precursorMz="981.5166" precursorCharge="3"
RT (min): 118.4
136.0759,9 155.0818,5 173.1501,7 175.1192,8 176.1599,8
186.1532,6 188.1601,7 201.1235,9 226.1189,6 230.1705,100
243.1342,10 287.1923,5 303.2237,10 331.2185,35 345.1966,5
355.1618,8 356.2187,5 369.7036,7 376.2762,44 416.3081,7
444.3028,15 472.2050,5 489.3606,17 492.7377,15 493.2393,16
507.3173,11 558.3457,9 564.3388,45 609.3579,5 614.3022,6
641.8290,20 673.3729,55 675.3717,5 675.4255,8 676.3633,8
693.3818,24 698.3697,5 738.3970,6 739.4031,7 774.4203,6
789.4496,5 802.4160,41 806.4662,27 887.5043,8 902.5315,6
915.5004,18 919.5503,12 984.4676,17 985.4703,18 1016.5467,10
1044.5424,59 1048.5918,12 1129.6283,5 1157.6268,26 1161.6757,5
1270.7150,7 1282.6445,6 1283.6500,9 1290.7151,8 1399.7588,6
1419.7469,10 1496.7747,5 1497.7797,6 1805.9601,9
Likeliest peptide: [TMT6plex]-HELEMDLESLEAANQSLQADLK[TMT6plex] - 90%
PTMs: a TMT 6/10/11-plex tag on the N-terminus and a TMT 6/10/11-plex tag on K22
Explained intensity: 27%
Cleavages seen: 6 of 21
Organism: Mus musculus
Observed mass: 2941.528 Da
Order taken from the database: H1-L3, M5-D6, L7-Q18, A19-D20
Identified fragments: y1 376.2762 | y2 489.3606 | y4 675.4255 | b3 609.3579 | b4 738.3970 | b4^2 369.7036 | b6 984.4676 | b6^2 492.7377 | tag ion 230.1705 | b6^2 13C 493.2393 | b6 13C 985.4703
Another precursor seems to contribute: [TMT6plex]-TLNDELEIIEGMK[TMT6plex], charge 2, m/z 982.05; its peaks: b2 444.3028 | y2 507.3173 | b3 558.3457 | y3 564.3388 | b4 673.3729 | y4 693.3818 | b5 802.4160 | y5 806.4662 | b6 915.5004 | y6 919.5503 | b7 1044.5424 | y7 1048.5918 | b8 1157.6268 | y8 1161.6757 | b9 1270.7150 | y9 1290.7151 | b10 1399.7588

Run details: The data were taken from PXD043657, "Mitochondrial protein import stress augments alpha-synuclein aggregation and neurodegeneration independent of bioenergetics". The sample originates from Mus musculus. Conditions of this sample: material: spinal cord, Triton X-100 insoluble fraction; extract: 0.5% Triton X-100 insoluble fraction. Protease: trypsin. The data come from Orbitrap Fusion Lumos.